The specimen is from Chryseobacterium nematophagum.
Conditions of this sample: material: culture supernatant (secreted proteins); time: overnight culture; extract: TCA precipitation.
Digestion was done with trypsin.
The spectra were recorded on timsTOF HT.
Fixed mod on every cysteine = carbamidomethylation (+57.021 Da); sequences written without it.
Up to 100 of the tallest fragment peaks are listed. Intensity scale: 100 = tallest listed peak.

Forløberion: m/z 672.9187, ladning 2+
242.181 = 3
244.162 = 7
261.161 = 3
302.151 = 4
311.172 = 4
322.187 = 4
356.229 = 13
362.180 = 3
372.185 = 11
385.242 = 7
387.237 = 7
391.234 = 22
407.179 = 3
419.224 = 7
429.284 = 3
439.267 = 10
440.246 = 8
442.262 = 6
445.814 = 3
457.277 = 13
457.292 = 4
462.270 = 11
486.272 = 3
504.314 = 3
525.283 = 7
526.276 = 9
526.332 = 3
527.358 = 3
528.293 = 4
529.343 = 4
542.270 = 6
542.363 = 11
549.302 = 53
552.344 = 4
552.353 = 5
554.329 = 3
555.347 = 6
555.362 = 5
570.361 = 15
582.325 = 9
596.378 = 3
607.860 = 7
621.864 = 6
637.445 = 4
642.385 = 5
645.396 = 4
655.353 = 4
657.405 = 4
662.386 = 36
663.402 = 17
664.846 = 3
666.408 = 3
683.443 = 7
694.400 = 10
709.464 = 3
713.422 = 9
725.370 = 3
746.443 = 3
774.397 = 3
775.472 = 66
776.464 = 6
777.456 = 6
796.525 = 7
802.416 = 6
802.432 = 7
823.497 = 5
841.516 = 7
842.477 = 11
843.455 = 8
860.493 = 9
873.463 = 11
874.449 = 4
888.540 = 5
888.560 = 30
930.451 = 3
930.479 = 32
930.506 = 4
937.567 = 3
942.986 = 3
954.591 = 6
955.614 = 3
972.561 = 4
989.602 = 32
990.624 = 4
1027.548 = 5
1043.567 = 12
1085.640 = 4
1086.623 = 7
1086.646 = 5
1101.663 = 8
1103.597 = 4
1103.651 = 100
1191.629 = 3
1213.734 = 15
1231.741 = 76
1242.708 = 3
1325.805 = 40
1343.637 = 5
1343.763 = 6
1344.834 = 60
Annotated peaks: y2 244.162; y3 391.234; y4 462.270; y5 549.302; y6 662.386; y7 775.472; y8 888.560; y9 989.602; y10 1103.651; y11 1231.741; b3 356.229; b4 457.277; b5 570.361; b6 683.443; b7 796.525; b9 954.591; b10 1101.663; y10-H2O 1085.640; y10-NH3 1086.623; y11-H2O 1213.734; y11-NH3 2+ 607.860; b4-H2O 439.267; b4-NH3 440.246; b5-H2O 552.353; b9-NH3 937.567; a4 429.284; a5 542.363; int LLSA 385.242; int NTIL 442.262; y10-H2O iso1 1086.646
What it could be:
  IKNTILLSAFPK (99%)
Calculated monoisotopic mass: 1343.8177 Da; Backbone bonds with an ion: 10 of 11; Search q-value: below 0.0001; Species: Chryseobacterium nematophagum; Order not shown by the fragments: P11-K12